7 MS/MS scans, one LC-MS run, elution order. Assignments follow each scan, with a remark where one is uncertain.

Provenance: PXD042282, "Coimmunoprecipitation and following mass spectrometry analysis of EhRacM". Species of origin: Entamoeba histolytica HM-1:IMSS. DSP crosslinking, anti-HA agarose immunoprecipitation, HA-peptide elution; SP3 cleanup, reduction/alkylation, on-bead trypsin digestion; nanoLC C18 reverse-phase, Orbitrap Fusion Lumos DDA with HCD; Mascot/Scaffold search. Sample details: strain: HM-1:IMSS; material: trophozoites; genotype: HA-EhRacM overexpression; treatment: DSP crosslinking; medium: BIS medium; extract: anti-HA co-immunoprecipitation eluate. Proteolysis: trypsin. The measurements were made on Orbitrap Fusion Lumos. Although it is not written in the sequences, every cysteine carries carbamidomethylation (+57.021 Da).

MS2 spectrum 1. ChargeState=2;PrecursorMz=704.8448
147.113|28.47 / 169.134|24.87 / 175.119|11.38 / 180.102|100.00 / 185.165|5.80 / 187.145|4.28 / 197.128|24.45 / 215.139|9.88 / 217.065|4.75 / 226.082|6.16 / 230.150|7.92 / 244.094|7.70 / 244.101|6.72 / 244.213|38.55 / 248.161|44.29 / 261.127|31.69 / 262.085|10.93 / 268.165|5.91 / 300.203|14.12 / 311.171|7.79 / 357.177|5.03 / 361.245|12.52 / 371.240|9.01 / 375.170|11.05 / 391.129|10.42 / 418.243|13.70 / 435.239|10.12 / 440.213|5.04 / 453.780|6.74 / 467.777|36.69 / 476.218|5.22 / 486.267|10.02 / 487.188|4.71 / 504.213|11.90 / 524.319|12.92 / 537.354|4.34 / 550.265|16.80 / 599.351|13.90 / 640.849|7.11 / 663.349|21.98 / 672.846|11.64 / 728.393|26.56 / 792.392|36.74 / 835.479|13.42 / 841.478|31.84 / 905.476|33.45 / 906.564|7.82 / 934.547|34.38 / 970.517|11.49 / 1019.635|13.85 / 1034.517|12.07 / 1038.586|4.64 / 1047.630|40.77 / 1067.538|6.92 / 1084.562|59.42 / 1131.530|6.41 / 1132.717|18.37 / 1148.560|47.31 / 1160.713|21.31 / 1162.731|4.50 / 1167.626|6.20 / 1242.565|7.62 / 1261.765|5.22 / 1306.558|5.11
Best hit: LM[+15.9949]NELEIDM[+15.9949]LR
Confidence in the match: 99%
Alternative assignments: -
Monoisotopic mass: 1407.6738 Da
Bond coverage: 8 of 10
Taxon: Entamoeba histolytica
Neutral mass: 1407.675 Da
Peak identities:
m/z 1084.562: y9-CH4SO
m/z 1148.560: y9
m/z 792.392: y6
m/z 905.476: y7
m/z 841.478: y7-CH4SO
m/z 261.127: b2
m/z 728.393: y6-CH4SO
m/z 197.128: b2-CH4SO
m/z 663.349: y5
m/z 550.265: y4
m/z 599.351: y5-CH4SO
m/z 1034.517: y8
m/z 504.213: b4
m/z 672.846: precursor-CH4SO 2+
m/z 970.517: y8-CH4SO
m/z 175.119: y1
m/z 375.170: b3
m/z 391.129: internal M[+15.9949]NE
m/z 435.239: y3
m/z 486.267: y4-CH4SO
m/z 371.240: y3-CH4SO
m/z 311.171: b3-CH4SO
m/z 1131.530: y9-NH3
m/z 476.218: a4
m/z 440.213: b4-CH4SO
m/z 357.177: internal NEL
m/z 487.188: b4-NH3

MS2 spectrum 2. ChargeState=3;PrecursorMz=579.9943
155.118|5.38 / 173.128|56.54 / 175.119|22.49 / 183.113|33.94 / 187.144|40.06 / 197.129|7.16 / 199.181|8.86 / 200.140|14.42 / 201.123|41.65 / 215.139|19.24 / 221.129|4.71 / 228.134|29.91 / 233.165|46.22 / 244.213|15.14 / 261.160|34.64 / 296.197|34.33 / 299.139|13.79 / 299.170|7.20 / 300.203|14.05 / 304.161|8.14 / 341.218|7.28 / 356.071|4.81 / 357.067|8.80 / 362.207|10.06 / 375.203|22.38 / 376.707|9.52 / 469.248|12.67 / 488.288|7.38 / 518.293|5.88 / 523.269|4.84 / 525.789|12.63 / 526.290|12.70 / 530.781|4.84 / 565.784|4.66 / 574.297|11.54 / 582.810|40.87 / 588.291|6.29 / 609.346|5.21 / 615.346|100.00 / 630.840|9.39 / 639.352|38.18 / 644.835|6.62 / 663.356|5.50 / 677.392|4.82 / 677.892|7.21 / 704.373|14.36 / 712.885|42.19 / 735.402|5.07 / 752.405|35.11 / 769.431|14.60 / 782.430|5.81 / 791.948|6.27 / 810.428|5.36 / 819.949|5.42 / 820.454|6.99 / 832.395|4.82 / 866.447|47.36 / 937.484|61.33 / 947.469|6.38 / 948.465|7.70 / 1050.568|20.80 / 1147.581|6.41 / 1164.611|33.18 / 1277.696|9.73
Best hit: VTLFLNLANHPTIER
Confidence in the match: 99%
Alternative assignments: -
Monoisotopic mass: 1736.9574 Da
Bond coverage: 13 of 14
Taxon: Entamoeba histolytica
Neutral mass: 1736.961 Da
Peak identities:
m/z 615.346: y5
m/z 937.484: y8
m/z 173.128: a2
m/z 866.447: y7
m/z 233.165: internal LF-CO
m/z 712.885: y12 2+
m/z 201.123: b2
m/z 582.810: y10 2+
m/z 187.144: internal TL-CO
m/z 639.352: y11 2+
m/z 752.405: y6
m/z 261.160: internal LF
m/z 296.197: b3-H2O
m/z 183.113: b2-H2O
m/z 1164.611: y10
m/z 228.134: internal LN
m/z 175.119: y1
m/z 375.203: internal FLN
m/z 1050.568: y9
m/z 215.139: internal TL
m/z 769.431: y13 2+
m/z 200.140: internal LN-CO
m/z 704.373: y12-NH3 2+
m/z 526.290: y9 2+ isotope
m/z 469.248: y8 2+
m/z 525.789: y9 2+
m/z 574.297: y10-NH3 2+
m/z 362.207: internal TLF
m/z 1277.696: y11
m/z 376.707: y6 2+
m/z 630.840: y11-NH3 2+
m/z 304.161: y2
m/z 488.288: internal LFLN
m/z 341.218: internal LNL
m/z 299.170: y5-H2O 2+
m/z 197.129: internal TL-H2O
m/z 820.454: y14 2+ isotope
m/z 1147.581: y10-NH3
m/z 518.293: y4
m/z 782.430: b14 2+
m/z 819.949: y14 2+

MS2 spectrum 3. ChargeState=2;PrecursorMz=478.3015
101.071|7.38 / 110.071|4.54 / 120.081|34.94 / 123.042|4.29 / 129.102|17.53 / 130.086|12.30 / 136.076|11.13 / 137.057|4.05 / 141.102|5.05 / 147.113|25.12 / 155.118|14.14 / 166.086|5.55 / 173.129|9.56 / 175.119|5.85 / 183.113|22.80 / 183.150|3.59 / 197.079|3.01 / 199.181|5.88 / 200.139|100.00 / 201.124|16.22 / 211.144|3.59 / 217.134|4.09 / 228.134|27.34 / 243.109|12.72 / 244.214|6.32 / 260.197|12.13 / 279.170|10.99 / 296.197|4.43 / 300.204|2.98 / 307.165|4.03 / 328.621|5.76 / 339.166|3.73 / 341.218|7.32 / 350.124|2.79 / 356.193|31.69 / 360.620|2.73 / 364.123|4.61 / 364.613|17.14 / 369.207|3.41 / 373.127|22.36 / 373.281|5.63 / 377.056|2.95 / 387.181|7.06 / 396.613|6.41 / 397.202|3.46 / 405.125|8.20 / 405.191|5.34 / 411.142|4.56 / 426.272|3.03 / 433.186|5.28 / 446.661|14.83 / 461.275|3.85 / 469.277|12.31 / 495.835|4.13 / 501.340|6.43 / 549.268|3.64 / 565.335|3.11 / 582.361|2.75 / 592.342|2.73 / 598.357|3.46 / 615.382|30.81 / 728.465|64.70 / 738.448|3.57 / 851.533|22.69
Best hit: NLLNQILK
Confidence in the match: 99%
Alternative assignments: -
Monoisotopic mass: 954.5862 Da
Bond coverage: 6 of 7
Taxon: Entamoeba histolytica
Neutral mass: 954.588 Da
Peak identities:
m/z 200.139: a2
m/z 728.465: y6
m/z 356.193: internal LNQ
m/z 615.382: y5
m/z 228.134: b2
m/z 147.113: y1
m/z 129.102: y1-H2O
m/z 243.109: internal NQ
m/z 469.277: internal LLNQ
m/z 130.086: y1-NH3
m/z 260.197: y2
m/z 101.071: imm(Q)
m/z 341.218: b3
m/z 501.340: y4
m/z 373.281: y3
m/z 598.357: y5-NH3

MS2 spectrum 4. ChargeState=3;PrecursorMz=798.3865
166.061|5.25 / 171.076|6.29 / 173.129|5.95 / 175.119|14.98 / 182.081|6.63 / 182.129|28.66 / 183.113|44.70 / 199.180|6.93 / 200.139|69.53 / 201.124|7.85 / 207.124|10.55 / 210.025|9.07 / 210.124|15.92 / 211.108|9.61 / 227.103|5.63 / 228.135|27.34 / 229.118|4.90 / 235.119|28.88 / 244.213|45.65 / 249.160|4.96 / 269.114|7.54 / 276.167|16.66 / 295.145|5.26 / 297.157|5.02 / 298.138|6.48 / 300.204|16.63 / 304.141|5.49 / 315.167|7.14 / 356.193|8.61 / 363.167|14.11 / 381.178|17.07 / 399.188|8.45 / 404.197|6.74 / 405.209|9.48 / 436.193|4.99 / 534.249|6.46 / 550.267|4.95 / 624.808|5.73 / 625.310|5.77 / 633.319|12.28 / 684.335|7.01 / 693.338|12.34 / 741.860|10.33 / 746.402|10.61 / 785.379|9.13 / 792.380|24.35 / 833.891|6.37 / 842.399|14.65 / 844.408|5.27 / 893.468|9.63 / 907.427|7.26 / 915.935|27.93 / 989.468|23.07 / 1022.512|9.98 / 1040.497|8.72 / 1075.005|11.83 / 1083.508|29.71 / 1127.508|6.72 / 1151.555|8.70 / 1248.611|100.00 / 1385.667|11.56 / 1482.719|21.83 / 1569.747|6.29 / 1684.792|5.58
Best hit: QVSTFFNSPHPEEFLVEETR
Confidence in the match: 99%
Alternative assignments: -
Monoisotopic mass: 2392.1335 Da
Bond coverage: 18 of 19
Taxon: Entamoeba histolytica
Neutral mass: 2392.138 Da
Peak identities:
m/z 1248.611: y10
m/z 200.139: a2
m/z 1083.508: y18 2+
m/z 235.119: internal PH
m/z 915.935: y15 2+
m/z 228.135: b2
m/z 792.380: precursor-H2O 3+
m/z 989.468: y16 2+
m/z 1482.719: y12
m/z 276.167: y2
m/z 210.124: b2-H2O
m/z 175.119: y1
m/z 842.399: y14 2+
m/z 693.338: y11 2+
m/z 633.319: y5
m/z 1075.005: y18-NH3 2+
m/z 1385.667: y11
m/z 746.402: y6
m/z 207.124: internal PH-CO
m/z 741.860: y12 2+
m/z 1022.512: y8
m/z 893.468: y7
m/z 211.108: b2-NH3
m/z 405.209: y3
m/z 785.379: y13 2+
m/z 1151.555: y9
m/z 399.188: b4-NH3
m/z 201.124: internal VE-CO
m/z 907.427: y15-NH3 2+
m/z 315.167: b3
m/z 684.335: y11-H2O 2+
m/z 298.138: b3-NH3
m/z 534.249: y4
m/z 833.891: y14-NH3 2+
m/z 1569.747: y13
m/z 625.310: y10 2+ isotope
m/z 624.808: y10 2+
m/z 227.103: internal PE
m/z 295.145: internal FF
m/z 297.157: b3-H2O
m/z 436.193: internal NSPH
m/z 229.118: internal VE

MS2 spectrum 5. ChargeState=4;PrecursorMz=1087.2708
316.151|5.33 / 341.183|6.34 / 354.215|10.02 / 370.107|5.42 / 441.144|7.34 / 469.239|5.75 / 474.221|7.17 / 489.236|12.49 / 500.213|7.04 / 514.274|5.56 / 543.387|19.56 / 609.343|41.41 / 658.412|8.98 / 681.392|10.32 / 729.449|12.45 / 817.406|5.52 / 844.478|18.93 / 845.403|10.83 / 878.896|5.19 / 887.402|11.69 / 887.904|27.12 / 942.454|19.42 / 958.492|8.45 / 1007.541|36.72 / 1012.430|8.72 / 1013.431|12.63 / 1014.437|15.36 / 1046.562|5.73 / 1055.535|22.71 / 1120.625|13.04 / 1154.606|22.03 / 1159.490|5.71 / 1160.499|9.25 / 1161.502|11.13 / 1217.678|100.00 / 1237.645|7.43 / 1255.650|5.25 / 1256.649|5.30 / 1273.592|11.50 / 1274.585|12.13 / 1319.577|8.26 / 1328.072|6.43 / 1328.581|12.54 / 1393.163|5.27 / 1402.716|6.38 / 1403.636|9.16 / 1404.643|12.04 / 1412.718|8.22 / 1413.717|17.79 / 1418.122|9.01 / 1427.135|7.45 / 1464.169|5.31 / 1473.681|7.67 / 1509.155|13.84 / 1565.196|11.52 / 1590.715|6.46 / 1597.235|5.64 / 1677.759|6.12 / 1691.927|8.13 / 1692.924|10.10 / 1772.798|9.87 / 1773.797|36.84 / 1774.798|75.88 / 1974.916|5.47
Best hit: ASSIDPQKDIVTFCDSNNTYCHTPTYLPLYDADGLIIK
Confidence in the match: 90%
Alternative assignments: -
Monoisotopic mass: 4345.0559 Da
Bond coverage: 15 of 37
Taxon: Entamoeba histolytica
Neutral mass: 4345.054 Da
Peak identities:
m/z 1217.678: y11
m/z 609.343: y11 2+
m/z 1007.541: y9
m/z 1055.535: b10
m/z 1154.606: b11
m/z 543.387: y5
m/z 942.454: b9
m/z 844.478: y8
m/z 1120.625: y10
m/z 1328.581: b23 2+ isotope
m/z 489.236: internal PLYD
m/z 729.449: y7
m/z 1565.196: b27 2+
m/z 681.392: internal PQKDIV
m/z 1692.924: y15 isotope
m/z 354.215: internal PQK
m/z 1418.122: b25-H2O 2+
m/z 658.412: y6
m/z 1691.927: y15
m/z 1427.135: b25 2+
m/z 1237.645: b12-H2O
m/z 474.221: b5
m/z 1328.072: b23 2+
m/z 1402.716: b13
m/z 341.183: b4-H2O
m/z 469.239: internal DPQK
m/z 316.151: internal SID
m/z 1464.169: y25-NH3 2+
m/z 1256.649: b12 isotope
m/z 1255.650: b12

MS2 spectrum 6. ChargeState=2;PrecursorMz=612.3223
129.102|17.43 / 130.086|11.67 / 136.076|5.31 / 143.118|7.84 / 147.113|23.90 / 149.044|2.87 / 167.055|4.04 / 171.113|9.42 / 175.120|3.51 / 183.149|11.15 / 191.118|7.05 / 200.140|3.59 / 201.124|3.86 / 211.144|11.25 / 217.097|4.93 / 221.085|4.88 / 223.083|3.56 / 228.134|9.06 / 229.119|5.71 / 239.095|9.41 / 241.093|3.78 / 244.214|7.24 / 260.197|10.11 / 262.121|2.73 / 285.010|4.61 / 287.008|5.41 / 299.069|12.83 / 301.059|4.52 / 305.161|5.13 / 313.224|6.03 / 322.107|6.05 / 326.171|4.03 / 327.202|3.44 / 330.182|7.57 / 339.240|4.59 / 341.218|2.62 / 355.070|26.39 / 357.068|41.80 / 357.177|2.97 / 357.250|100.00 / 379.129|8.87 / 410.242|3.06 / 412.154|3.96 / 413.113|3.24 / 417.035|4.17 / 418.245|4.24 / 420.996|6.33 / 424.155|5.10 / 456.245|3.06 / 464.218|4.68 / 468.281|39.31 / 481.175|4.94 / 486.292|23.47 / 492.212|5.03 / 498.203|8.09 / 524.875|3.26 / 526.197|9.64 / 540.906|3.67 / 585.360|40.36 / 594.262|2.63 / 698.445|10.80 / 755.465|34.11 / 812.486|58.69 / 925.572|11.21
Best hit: QM[+15.9949]SYLDIIPK
Confidence in the match: 70%
Alternative assignments: QM[+15.9949]SYLDIPIK (15%)
These differ by one swap of neighbours.
Neutral mass: 1222.630 Da
Peak identities for the leading candidate:
m/z 357.250: y3
m/z 585.360: y5
m/z 147.113: y1
m/z 129.102: y1-H2O
m/z 130.086: y1-NH3
m/z 698.445: y6
m/z 526.197: b4
m/z 498.203: a4
m/z 136.076: imm(Y)
m/z 339.240: y3-H2O

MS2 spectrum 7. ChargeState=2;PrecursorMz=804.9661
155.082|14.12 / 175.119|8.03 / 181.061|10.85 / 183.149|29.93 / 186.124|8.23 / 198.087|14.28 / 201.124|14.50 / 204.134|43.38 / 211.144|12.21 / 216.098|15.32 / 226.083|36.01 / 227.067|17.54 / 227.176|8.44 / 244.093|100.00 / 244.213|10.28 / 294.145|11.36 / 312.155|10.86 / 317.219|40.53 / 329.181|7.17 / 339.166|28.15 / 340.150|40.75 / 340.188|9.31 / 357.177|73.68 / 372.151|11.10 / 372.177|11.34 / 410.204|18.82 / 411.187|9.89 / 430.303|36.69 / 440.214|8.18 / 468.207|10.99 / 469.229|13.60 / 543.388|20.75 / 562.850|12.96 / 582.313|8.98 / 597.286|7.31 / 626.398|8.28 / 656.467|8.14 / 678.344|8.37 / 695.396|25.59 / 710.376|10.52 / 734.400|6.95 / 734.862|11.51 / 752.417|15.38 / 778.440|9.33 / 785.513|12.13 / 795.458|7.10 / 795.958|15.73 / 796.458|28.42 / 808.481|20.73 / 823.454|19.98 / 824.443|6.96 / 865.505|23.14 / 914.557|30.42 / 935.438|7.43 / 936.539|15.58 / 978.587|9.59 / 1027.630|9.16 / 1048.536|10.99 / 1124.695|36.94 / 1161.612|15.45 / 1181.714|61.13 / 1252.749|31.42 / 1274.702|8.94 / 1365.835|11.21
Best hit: QDLAGPIEELLLLGK
Confidence in the match: 99%
Alternative assignments: -
Monoisotopic mass: 1607.9134 Da
Bond coverage: 11 of 14
Taxon: Entamoeba histolytica
Neutral mass: 1607.918 Da
Peak identities:
m/z 244.093: b2
m/z 357.177: b3
m/z 1181.714: y11
m/z 204.134: y2
m/z 340.150: b3-NH3
m/z 317.219: y3
m/z 1124.695: y10
m/z 430.303: y4
m/z 226.083: b2-H2O
m/z 1252.749: y12
m/z 914.557: y8
m/z 183.149: internal PI-CO
m/z 796.458: precursor-NH3 2+
m/z 339.166: b3-H2O
m/z 695.396: internal PIEELL
m/z 543.388: y5
m/z 410.204: b4-H2O
m/z 227.067: b2-NH3
m/z 795.958: precursor-H2O 2+
m/z 1161.612: b11-H2O
m/z 216.098: a2
m/z 155.082: internal GP
m/z 469.229: internal PIEE
m/z 562.850: y10 2+
m/z 211.144: internal PI
m/z 785.513: y7
m/z 372.177: internal IEE
m/z 1365.835: y13
m/z 468.207: b5-NH3
m/z 1048.536: b10-H2O
m/z 411.187: b4-NH3
m/z 340.188: internal PIE
m/z 582.313: internal PIEEL
m/z 1274.702: b12-H2O
m/z 227.176: internal LL
m/z 678.344: b7-NH3
m/z 186.124: y2-H2O
m/z 656.467: y6
m/z 935.438: b9-H2O
m/z 329.181: a3